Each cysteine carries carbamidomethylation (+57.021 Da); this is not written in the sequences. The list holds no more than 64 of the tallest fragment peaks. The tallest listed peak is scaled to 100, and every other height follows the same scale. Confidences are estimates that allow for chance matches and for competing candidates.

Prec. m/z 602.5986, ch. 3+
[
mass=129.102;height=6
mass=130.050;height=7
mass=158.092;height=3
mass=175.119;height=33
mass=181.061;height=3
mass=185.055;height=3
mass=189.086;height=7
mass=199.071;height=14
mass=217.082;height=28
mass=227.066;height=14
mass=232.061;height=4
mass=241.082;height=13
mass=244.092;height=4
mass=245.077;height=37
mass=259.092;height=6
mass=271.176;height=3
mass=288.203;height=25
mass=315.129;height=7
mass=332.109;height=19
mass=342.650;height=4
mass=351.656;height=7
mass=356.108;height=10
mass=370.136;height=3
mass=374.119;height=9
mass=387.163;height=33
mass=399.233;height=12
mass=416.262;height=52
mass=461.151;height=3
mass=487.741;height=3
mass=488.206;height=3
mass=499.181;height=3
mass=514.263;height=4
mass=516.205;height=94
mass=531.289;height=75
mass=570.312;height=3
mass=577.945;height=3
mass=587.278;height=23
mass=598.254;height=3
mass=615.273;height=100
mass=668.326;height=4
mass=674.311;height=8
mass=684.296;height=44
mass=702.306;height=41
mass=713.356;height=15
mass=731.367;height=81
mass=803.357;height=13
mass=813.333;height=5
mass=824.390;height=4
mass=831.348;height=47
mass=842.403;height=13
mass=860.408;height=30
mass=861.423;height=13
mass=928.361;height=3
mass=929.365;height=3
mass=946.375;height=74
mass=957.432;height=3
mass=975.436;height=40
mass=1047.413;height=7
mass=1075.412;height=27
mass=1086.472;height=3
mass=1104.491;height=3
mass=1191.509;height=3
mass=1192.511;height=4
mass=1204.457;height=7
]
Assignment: RDDEVSEDEEADQLR 99%
Chemical formula: C70H112N22O34 | Share of listed intensity explained: 94% | From protein: Peroxisomal leader peptide-processing protease (TYSND1, Q2T9J0) | Protein's organism: Homo sapiens | Order not shown by the fragments: R1-D3
Explained peaks:
- 615.27: b5+
- 516.21: b4+
- 731.37: y6+
- 531.29: y4+
- 946.38: b8+
- 416.26: y3+
- 831.35: b7+
- 684.30: b6-H2O+
- 702.31: b6+
- 975.44: y8+
- 245.08: int. DE
- 175.12: y1+
- 387.16: b3+
- 860.41: y7+
- 217.08: int. SE
- 1075.41: b9+
- 288.20: y2+
- 587.28: a5+
- 332.11: int. SED
- 713.36: y6-H2O+
- 199.07: int. SE-H2O
- 227.07: int. DE-H2O
- 842.40: y7-H2O+
- 803.36: a7+
- 241.08: int. EE-H2O
- 399.23: y3-NH3+
- 356.11: int. EDE-H2O
- 374.12: int. EDE
- 674.31: a6+
- 1204.46: b10+
- 315.13: int. ADQ
- 351.66: b6++
- 189.09: int. SE-CO
- 259.09: int. EE
- 813.33: b7-H2O+
- 244.09: int. DQ
- 342.65: b6-H2O++
- 514.26: y4-NH3+
- 1192.51: y10+ isotope
- 957.43: y8-H2O+
- 1191.51: y10+
- 158.09: y1-NH3+
- 461.15: int. SEDE
- 271.18: y2-NH3+
- 1086.47: y9-H2O+
- 929.37: b8-H2O+ isotope
- 370.14: b3-NH3+
- 928.36: b8-H2O+
- 499.18: b4-NH3+

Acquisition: Sample source (organism): Homo sapiens. Fragment ions were generated by HCD.